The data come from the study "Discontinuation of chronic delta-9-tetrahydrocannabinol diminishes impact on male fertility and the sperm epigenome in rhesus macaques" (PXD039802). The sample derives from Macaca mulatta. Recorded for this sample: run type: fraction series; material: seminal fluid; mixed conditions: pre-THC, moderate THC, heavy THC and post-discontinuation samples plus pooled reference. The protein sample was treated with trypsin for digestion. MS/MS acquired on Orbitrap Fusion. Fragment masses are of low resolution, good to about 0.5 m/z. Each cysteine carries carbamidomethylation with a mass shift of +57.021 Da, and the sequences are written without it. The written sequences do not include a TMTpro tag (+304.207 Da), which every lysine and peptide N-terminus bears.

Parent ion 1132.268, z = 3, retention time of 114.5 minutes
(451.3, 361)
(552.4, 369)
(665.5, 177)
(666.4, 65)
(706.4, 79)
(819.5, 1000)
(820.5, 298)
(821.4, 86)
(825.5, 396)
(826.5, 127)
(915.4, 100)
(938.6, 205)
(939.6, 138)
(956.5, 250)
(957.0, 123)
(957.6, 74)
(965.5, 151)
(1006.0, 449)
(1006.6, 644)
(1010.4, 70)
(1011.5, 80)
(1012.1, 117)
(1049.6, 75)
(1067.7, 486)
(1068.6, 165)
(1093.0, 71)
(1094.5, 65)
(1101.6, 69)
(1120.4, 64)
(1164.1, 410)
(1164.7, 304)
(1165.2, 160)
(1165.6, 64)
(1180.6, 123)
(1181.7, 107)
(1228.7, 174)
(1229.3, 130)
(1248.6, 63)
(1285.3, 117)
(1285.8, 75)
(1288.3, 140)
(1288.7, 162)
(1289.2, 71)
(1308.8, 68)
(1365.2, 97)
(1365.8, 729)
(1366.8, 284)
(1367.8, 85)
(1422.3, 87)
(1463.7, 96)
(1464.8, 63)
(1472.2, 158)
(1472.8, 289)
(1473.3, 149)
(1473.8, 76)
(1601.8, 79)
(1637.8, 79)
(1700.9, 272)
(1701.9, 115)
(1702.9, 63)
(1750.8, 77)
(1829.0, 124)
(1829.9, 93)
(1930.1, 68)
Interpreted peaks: 819.5 is b4 | 1365.8 is y9 | 1067.7 is y6 | 1006.0 is b15-18^2 | 1164.1 is b18^2 | 825.5 is y4 | 552.4 is y2 | 451.3 is y1 | 820.5 is b4 13C | 1472.8 is b10 | 1366.8 is y9 13C | 1700.9 is b12 | 956.5 is b14-18^2 | 938.6 is y5 | 665.5 is y3 | 1228.7 is b8 | 1068.6 is y6 13C | 1472.2 is b23^2 | 965.5 is b14^2 | 1288.3 is y20^2 | 939.6 is y5 13C | 826.5 is y4 13C | 1829.0 is b13 | 1180.6 is y7 | 1285.3 is b20^2 | 1701.9 is b12 13C | 1181.7 is y7 13C | 915.4 is b13^2 | 1365.2 is b21^2 | 1829.9 is b13 13C | 1601.8 is b11 | 706.4 is b3 | 1049.6 is y6-18 | 1308.8 is y8 | 1930.1 is b14 | 666.4 is y3 13C
Likeliest peptide: IQCLPPSQDEEVQTVGQIELCLTK as its M+1 isotope - 0.90
Modified residues: only the fixed ones
Monoisotopic mass: 3392.7817 Da
Share of listed intensity explained: 72%
Bonds covered: 17 of 23
Source protein: Ribonuclease T2 (RNASET2, F7ASF6)
Residues: 182-205
Order taken from the database: I1-C3, P5-Q8, D9-E10